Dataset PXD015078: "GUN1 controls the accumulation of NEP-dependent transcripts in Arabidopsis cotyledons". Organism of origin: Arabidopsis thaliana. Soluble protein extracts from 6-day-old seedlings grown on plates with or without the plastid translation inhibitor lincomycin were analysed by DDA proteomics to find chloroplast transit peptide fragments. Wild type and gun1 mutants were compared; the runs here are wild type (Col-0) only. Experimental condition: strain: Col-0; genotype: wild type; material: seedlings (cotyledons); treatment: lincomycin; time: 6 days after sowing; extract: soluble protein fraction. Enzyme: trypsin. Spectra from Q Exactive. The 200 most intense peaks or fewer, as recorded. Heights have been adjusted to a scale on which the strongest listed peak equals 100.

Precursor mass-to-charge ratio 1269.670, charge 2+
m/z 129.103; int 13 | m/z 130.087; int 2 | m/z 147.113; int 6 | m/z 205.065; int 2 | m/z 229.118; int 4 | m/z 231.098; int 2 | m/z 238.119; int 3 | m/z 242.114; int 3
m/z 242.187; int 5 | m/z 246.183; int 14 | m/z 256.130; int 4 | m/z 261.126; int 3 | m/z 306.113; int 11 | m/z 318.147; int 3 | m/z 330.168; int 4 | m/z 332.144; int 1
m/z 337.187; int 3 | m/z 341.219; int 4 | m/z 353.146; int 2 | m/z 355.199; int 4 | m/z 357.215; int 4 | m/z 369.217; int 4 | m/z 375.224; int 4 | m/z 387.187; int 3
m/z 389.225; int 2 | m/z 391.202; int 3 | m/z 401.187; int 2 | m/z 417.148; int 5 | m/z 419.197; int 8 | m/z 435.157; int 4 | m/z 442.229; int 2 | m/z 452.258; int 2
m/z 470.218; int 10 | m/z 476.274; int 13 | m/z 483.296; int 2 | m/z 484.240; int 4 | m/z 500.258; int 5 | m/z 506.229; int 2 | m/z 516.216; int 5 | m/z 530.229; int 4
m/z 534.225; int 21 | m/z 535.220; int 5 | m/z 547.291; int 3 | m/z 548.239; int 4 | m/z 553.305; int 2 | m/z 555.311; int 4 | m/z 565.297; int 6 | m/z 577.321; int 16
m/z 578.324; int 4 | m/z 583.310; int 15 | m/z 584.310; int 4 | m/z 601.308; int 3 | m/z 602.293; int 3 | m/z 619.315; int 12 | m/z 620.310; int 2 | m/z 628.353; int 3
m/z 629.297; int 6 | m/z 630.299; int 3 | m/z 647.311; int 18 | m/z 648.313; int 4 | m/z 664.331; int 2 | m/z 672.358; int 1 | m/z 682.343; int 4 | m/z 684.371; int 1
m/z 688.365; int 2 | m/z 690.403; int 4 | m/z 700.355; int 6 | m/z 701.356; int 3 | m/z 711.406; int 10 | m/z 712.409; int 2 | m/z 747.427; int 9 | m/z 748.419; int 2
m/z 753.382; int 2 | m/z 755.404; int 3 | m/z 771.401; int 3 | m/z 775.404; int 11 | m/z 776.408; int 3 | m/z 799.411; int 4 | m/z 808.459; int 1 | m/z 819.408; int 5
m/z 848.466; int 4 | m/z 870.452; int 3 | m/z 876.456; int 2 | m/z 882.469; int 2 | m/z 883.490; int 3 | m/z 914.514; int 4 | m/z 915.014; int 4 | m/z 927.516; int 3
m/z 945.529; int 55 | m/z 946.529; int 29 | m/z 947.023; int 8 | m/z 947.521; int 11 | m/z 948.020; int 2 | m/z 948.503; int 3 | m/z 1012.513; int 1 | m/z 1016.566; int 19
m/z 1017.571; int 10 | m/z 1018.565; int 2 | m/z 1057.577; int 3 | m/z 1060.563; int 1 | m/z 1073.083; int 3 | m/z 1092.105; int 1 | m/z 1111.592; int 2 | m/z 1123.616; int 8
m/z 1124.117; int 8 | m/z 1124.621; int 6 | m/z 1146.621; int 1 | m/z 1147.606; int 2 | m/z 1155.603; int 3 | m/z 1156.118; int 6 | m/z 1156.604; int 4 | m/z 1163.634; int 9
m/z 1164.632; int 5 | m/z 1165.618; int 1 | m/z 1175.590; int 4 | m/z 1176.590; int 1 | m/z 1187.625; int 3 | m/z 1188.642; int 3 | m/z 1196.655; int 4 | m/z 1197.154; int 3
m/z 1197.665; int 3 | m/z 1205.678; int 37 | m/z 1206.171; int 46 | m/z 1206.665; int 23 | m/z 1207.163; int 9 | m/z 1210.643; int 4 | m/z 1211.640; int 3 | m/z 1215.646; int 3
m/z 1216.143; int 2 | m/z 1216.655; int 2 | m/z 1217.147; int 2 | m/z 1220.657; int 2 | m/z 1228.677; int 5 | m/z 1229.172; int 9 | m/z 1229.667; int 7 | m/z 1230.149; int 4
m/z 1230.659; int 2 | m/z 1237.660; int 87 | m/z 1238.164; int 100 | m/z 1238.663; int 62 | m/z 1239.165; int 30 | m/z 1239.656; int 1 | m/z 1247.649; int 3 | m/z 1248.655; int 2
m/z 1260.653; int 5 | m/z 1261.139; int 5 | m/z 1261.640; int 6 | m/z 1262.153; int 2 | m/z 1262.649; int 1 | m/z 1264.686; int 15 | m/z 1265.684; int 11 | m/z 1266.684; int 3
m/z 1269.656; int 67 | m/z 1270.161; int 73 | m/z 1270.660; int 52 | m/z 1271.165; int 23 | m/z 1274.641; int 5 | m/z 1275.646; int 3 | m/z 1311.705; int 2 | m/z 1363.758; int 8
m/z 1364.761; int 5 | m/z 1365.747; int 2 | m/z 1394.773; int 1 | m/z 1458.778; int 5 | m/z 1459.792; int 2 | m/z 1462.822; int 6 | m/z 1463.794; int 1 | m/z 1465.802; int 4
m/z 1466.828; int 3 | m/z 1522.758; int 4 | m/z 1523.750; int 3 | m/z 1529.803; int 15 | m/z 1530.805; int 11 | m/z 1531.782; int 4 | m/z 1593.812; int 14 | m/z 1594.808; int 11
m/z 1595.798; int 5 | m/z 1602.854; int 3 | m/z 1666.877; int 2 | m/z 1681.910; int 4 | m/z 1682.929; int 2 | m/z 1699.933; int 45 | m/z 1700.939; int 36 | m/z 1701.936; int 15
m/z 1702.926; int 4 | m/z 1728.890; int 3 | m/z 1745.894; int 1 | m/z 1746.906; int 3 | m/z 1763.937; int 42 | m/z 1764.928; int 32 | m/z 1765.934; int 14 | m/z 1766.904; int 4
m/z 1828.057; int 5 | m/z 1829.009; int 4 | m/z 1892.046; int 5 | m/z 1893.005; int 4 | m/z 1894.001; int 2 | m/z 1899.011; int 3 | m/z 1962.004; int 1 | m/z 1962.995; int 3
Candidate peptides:
#1 VETGM[Oxidation]IKPGM[Oxidation]VVTFAPTGLTTEVK	0.99
Mods: oxidation on M5 and oxidation on M10 | Theoretical neutral mass: 2537.3121 Da | Measured neutral mass: 2537.325 Da
Assignments: {"129.103": "y1-H2O", "130.087": "y1-NH3", "147.113": "y1", "205.065": "int GM[Oxidation]", "229.118": "b2", "231.098": "int ET", "238.119": "int PTG-H2O", "242.187": "int IK", "246.183": "y2", "256.130": "int PTG", "261.126": "int M[Oxidation]I", "306.113": "int TGM[Oxidation]", "318.147": "int GM[Oxidation]I", "330.168": "b3", "332.144": "int TTE", "357.215": "y3-H2O", "369.217": "int PTGL", "375.224": "y3", "387.187": "b4", "389.225": "int M[Oxidation]IK", "401.187": "int PGM[Oxidation]V", "419.197": "int TGM[Oxidation]I", "435.157": "int ETGM[Oxidation]", "476.274": "y4", "500.258": "int PGM[Oxidation]VV", "506.229": "a5", "516.216": "b5-H2O", "534.225": "b5", "577.321": "y5", "578.324": "y5 13C", "583.310": "b6-CH4SO", "584.310": "b6-CH4SO 13C", "601.308": "int PGM[Oxidation]VVT", "619.315": "a6", "629.297": "b6-H2O", "630.299": "b6-H2O 13C", "647.311": "b6", "648.313": "b6 13C", "688.365": "b13^2", "690.403": "y6", "711.406": "b7-CH4SO", "712.409": "b7-CH4SO 13C", "747.427": "y7", "753.382": "b14-NH3^2", "775.404": "b7", "776.408": "b7 13C", "808.459": "b8-CH4SO", "848.466": "y8", "882.469": "y17^2", "927.516": "y9-H2O", "945.529": "y9", "946.529": "y9 13C", "1012.513": "b10-CH4SO", "1016.566": "y10", "1017.571": "y10 13C", "1111.592": "b11-CH4SO", "1123.616": "y22-CH4SO^2", "1124.117": "y22-CH4SO^2 13C", "1124.621": "y22-CH4SO^2 13C2", "1146.621": "y11-NH3", "1155.603": "y22^2", "1163.634": "y11", "1164.632": "y11 13C", "1175.590": "b11", "1176.590": "b11 13C", "1187.625": "b23-H2O^2", "1247.649": "y12-NH3", "1248.655": "y12-NH3 13C", "1260.653": "precursor-H2O^2", "1261.139": "precursor-NH3^2", "1261.640": "precursor-NH3^2 13C", "1264.686": "y12", "1265.684": "y12 13C", "1266.684": "y12 13C2", "1274.641": "b12", "1275.646": "b12 13C", "1311.705": "b13-CH4SO", "1363.758": "y13", "1364.761": "y13 13C", "1458.778": "b14-CH4SO", "1459.792": "b14-CH4SO 13C", "1462.822": "y14", "1522.758": "b14", "1523.750": "b14 13C", "1529.803": "b15-CH4SO", "1530.805": "b15-CH4SO 13C", "1593.812": "b15", "1594.808": "b15 13C", "1595.798": "b15 13C2", "1666.877": "y16", "1699.933": "y17-CH4SO", "1700.939": "y17-CH4SO 13C", "1701.936": "y17-CH4SO 13C2", "1702.926": "y17-CH4SO 13C3", "1745.894": "y17-H2O", "1746.906": "y17-NH3", "1763.937": "y17", "1764.928": "y17 13C", "1765.934": "y17 13C2", "1892.046": "y18", "1962.004": "b19", "1962.995": "b19 13C"}